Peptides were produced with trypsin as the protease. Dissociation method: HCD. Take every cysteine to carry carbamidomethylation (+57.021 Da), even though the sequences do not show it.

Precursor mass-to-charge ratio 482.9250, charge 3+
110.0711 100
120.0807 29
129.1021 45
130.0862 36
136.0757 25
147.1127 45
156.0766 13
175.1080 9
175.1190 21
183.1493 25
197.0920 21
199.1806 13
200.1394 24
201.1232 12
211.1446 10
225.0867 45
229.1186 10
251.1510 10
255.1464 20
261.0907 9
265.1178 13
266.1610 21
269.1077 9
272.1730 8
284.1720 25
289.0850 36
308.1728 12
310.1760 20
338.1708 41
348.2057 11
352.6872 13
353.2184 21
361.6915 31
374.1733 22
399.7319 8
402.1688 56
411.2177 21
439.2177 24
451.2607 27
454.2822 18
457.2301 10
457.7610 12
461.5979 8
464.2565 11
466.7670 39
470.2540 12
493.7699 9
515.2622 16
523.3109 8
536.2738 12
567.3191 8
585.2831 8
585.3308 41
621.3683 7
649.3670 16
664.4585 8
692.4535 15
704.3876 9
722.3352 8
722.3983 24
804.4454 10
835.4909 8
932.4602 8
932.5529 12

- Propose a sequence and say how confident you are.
  [Acetyl]-MDLLPLHMGLHK
Chance of being right: 99%

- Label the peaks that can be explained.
  110.0711 imm H, 129.1021 y1-H2O+, 130.0862 y1-NH3+, 147.1127 y1+, 261.0907 a2+, 266.1610 y2-H2O+, 284.1720 y2+, 289.0850 b2+, 308.1728 internal GLH, 348.2057 internal PLH, 361.6915 y6++, 374.1733 a3+, 402.1688 b3+, 454.2822 y4+, 466.7670 y8++, 515.2622 b4+, 523.3109 y9++

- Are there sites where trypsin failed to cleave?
  No.

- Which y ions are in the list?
  y1, y2, y4, y6, y8 and y9.

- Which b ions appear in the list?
  b2, b3 and b4.